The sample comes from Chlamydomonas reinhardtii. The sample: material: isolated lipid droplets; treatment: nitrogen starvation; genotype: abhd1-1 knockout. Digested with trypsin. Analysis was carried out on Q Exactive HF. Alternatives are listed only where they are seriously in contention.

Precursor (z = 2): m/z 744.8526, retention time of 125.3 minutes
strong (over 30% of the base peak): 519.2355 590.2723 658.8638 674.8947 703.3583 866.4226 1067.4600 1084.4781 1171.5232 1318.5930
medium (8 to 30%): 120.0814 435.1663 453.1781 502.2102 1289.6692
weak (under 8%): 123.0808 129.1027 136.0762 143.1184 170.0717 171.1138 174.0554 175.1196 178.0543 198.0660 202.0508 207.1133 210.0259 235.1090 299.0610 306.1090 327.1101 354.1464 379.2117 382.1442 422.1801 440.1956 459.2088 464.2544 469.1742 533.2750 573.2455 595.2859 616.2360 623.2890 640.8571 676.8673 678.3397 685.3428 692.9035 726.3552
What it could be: {"GIFSW(diox)YLAPSC(cam)R": 0.90}
Chemical formula: C68H97N17O19S
Monoisotopic mass: 1487.6867 Da
Share of listed intensity explained: 71%
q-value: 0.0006
From protein: Glycoside hydrolase (CHLRE_03g171050v5, A0A2K3DX29)
Residues: 313-324
Species: Chlamydomonas reinhardtii
Annotation:
m/z 120.0814: imm. F
m/z 136.0762: imm. Y
m/z 143.1184: a2
m/z 171.1138: b2
m/z 175.1196: y1
m/z 207.1133: internal FS-CO
m/z 235.1090: internal FS
m/z 306.1090: internal SW(diox)
m/z 354.1464: internal W(diox)Y-CO
m/z 382.1442: internal W(diox)Y
m/z 422.1801: y3
m/z 435.1663: internal FSW(diox)-H2O
m/z 453.1781: internal FSW(diox)
m/z 469.1742: internal SW(diox)Y
m/z 502.2102: y4-NH3
m/z 519.2355: y4
m/z 573.2455: y5-NH3
m/z 590.2723: y5
m/z 595.2859: a5
m/z 623.2890: b5
m/z 685.3428: y6-H2O
m/z 703.3583: y6
m/z 866.4226: y7
m/z 1067.4600: y8-NH3
m/z 1171.5232: y9
m/z 1318.5930: y10